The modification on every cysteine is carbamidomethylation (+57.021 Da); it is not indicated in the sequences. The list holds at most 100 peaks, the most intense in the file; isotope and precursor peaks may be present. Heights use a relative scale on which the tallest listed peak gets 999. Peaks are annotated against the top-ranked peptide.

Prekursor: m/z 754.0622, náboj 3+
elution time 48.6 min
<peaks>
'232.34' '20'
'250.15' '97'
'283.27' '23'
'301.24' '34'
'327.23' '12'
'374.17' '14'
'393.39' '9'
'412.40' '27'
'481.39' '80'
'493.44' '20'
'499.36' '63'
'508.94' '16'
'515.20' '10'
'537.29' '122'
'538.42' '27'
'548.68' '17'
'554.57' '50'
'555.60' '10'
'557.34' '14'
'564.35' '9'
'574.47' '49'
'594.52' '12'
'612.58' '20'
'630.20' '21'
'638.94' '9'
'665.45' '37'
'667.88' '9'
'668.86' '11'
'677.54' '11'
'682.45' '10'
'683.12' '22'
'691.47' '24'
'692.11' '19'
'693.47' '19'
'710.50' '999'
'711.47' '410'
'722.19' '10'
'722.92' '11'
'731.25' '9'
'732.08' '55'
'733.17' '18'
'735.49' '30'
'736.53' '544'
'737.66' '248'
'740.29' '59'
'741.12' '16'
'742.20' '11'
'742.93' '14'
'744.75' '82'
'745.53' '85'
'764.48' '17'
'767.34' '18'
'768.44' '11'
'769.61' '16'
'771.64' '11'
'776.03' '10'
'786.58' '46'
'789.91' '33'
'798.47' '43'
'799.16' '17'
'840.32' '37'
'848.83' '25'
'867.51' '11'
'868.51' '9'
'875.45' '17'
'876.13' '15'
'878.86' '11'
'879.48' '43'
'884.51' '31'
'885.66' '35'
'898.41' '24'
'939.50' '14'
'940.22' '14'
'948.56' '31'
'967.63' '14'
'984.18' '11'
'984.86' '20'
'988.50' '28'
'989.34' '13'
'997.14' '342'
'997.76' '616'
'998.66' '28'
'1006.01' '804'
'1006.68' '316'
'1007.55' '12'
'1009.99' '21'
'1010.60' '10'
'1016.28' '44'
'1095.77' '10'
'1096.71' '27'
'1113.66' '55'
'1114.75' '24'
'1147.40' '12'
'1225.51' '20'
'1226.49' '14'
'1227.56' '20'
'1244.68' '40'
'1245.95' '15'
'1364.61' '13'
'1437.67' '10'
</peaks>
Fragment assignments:
  250.15 y2
  412.40 b4
  493.44 y4
  665.45 y6
  691.47 b12^2
  786.58 b7
  798.47 b14^2
  879.48 y8
  884.51 b16^2
  885.66 b8
  948.56 b17^2
  997.14 b18-H2O^2
  1006.01 b18^2
  1009.99 y18^2
  1113.66 b10
  1114.75 b10+i
  1244.68 b11
Assignment: QLVAR(+6)PDVVEMHDVTAQDPK(+6) (very strong, 99%)
Chemical formula: C84[13C]12H158N28O32S | Calculated mass: 2259.1720 Da | Precursor error: -3.2 ppm | Share of listed intensity explained: 26% | Bond coverage: 11 of 19 | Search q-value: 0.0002 | Organism: Mus musculus

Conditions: Sample origin: Mus musculus. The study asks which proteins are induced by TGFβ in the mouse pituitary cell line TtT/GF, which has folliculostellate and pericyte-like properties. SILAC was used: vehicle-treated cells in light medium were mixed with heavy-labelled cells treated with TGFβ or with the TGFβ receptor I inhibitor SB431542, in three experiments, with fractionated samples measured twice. Proteins were proteolysed with trypsin. The spectra were recorded on LTQ Orbitrap. Fragments were measured at unit resolution, so match them within 0.5 m/z.